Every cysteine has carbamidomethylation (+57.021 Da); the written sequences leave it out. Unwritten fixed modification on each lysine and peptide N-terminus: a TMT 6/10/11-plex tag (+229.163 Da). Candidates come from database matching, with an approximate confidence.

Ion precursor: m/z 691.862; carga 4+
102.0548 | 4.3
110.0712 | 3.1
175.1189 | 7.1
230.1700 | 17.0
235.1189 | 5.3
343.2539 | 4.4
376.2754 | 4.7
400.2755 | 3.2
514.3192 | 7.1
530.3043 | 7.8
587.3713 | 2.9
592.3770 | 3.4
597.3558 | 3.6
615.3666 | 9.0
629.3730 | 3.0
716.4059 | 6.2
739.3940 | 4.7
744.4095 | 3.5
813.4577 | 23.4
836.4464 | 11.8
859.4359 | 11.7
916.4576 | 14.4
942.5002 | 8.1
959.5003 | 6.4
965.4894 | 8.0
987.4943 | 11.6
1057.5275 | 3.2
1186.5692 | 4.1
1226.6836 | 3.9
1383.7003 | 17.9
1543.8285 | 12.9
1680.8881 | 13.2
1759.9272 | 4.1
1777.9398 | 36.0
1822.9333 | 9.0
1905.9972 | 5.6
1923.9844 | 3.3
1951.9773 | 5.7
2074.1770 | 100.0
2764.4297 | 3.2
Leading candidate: IGNTEDGAPHKEDEPSVGQVAR
How sure: 0.99
Lower-ranked matches: none found
Modified residues: only the fixed ones
Molecular formula: C111[13C]8H192N32[15N]2O41
Calculated monoisotopic mass: 2763.4193 Da
Cleavages seen: 18 of 21
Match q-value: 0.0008
Protein's organism: Homo sapiens
Residues the ladder does not order: G18-A21
Peak assignments: 102.0548 (immonium E) | 110.0712 (immonium H) | 175.1189 (y1) | 230.1700 (whole tag) | 235.1189 (internal-PH) | 343.2539 (b1) | 400.2755 (b2) | 514.3192 (b3) | 530.3043 (y5) | 587.3713 (a4) | 592.3770 (internal-PHK) | 597.3558 (b4-18) | 615.3666 (b4) | 629.3730 (y6) | 716.4059 (y7) | 739.3940 (internal-HKED) | 744.4095 (b5) | 813.4577 (y8) | 836.4464 (internal-PHKED) | 859.4359 (b6) | 916.4576 (b7) | 942.5002 (y9) | 959.5003 (a8) | 965.4894 (internal-PHKEDE) | 987.4943 (b8) | 1057.5275 (y10) | 1186.5692 (y11) | 1543.8285 (y12) | 1680.8881 (y13) | 1759.9272 (y14-18) | 1777.9398 (y14) | 1822.9333 (b13) | 1905.9972 (y16) | 1923.9844 (a14) | 1951.9773 (b14) | 2764.4297 (parent)

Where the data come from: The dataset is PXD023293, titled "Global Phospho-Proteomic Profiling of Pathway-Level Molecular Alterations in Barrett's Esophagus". In terms of species, the sample is from Homo sapiens. Conditions of this sample: material: esophageal biopsy; multiplexed: Barrett's esophagus, paired adjacent normal and non-Barrett's control biopsies. Proteins were subjected to digestion with trypsin. For these measurements the instrument was Q Exactive HF-X. Fragment peaks have been charge-reduced to 1+ wherever their charge could be determined.